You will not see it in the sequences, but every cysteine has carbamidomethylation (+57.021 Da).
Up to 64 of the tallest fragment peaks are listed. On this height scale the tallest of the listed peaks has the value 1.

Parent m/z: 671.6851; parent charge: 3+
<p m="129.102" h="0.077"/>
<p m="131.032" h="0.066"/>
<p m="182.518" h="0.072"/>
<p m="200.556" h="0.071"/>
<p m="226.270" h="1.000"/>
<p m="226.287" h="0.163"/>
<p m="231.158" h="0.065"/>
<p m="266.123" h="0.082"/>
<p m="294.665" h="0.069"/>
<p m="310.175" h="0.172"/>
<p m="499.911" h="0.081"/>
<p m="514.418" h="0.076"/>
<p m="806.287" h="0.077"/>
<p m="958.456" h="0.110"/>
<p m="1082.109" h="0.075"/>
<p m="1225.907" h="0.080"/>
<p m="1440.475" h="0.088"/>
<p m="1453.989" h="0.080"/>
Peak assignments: [(958.456, "y8"), (266.123, "b2 +HQ"), (294.665, "b5++ +KPP"), (129.102, "y1-H2O")]
Match: HQKPPPLTGVGELYYEGK - tentative

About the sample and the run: Organisms in this study: Synechocystis sp. PCC 6803 and Chlamydomonas reinhardtii. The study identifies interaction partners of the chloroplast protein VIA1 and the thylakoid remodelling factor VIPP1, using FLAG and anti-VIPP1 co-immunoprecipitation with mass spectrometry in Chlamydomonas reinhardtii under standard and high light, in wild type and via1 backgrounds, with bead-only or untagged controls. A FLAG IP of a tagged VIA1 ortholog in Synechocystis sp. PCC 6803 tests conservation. Sample conditions: extract: co-immunoprecipitation eluate, in-gel trypsin digest. The digestion used trypsin. The experiment used HCD for fragmentation.